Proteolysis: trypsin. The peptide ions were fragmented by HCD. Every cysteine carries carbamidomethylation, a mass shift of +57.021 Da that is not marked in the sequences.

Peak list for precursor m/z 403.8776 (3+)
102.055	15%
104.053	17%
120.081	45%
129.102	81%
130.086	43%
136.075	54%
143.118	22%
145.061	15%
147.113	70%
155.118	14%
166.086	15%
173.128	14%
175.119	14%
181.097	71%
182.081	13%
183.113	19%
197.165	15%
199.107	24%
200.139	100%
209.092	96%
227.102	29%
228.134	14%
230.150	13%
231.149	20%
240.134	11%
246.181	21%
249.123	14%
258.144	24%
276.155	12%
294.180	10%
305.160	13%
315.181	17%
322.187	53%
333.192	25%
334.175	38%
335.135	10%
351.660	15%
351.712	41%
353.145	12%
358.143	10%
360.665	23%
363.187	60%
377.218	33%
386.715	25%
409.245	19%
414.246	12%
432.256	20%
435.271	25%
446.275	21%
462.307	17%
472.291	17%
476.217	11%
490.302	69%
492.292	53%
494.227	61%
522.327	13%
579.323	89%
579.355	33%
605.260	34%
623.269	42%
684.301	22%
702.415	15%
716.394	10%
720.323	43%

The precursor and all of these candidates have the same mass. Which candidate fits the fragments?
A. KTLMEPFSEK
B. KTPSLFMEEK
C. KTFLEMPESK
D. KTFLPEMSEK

Option D. Matched b and y ions by option: 4 for A, 3 for B, 7 for C and 12 for D.

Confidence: confident, 99%
Fragment matches:
y1: 147.11
y2: 276.16
y3: 363.19
y4: 494.23
y5: 623.27
y6: 720.32
y6++: 360.67
b2: 230.15
b3: 377.22
b4: 490.30
b5++: 294.18
b6: 716.39
y1-H2O: 129.10
y1-NH3: 130.09
y2-H2O: 258.14
y4-H2O: 476.22
y5-H2O: 605.26
y6-H2O++: 351.66
b4-H2O: 472.29
a4: 462.31
internal-PEM: 358.14
imm E: 102.06
imm M: 104.05
imm F: 120.08